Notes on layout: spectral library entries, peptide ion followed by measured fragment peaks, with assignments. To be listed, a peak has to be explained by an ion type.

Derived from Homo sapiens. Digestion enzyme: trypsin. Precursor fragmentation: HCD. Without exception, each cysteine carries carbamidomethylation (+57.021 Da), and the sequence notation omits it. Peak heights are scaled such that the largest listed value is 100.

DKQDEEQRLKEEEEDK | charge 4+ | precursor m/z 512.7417
101.071	8	imm(Q)
102.055	26	imm(E)
129.102	100	y1-18
130.086	28	y1-17
147.113	39	y1
226.119	28	b2-18
244.130	16	b2
262.140	22	y2
373.171	7	y3-18
435.222	13	y10^3
483.986	12	y15^4
484.238	14	y15^4 isotope
484.487	12	y15^4 2nd isotope
487.216	8	b4
508.239	12	parent-18^4
508.487	16	parent-17^4
508.736	18	parent-17^4 isotope
520.228	11	y4
559.593	10	y13^3
559.929	11	y13^3 isotope
596.276	21	b14^3
602.278	12	y14^3
649.270	8	y5
652.328	7	y10^2
652.827	7	y10^2 isotope
716.844	6	y11^2
778.308	9	y6
838.878	8	y13^2
Confidence: 99%

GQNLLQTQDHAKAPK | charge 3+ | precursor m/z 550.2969
101.071	13	imm(Q)
110.071	10	imm(H)
129.102	75	y1-18
130.086	9	y1-17
147.112	22	y1
169.060	68	b2-17
186.087	100	b2
200.139	39	int. AK
226.154	23	y2-18
228.134	29	int. NL
242.149	32	int. LQ
244.165	73	y2
283.103	27	b3-17
300.130	36	b3
315.202	28	y3
341.217	13	int. NLL
498.266	25	y9^2
553.289	21	y10-18^2
553.784	38	y10-17^2
562.295	26	y10^2
609.832	13	y11-18^2
618.837	62	y11^2
651.392	14	y6
675.379	18	y12^2
723.889	11	y13-17^2
732.400	36	y13^2
766.420	8	y7
995.524	21	y9
1123.581	8	y10
Confidence: 99%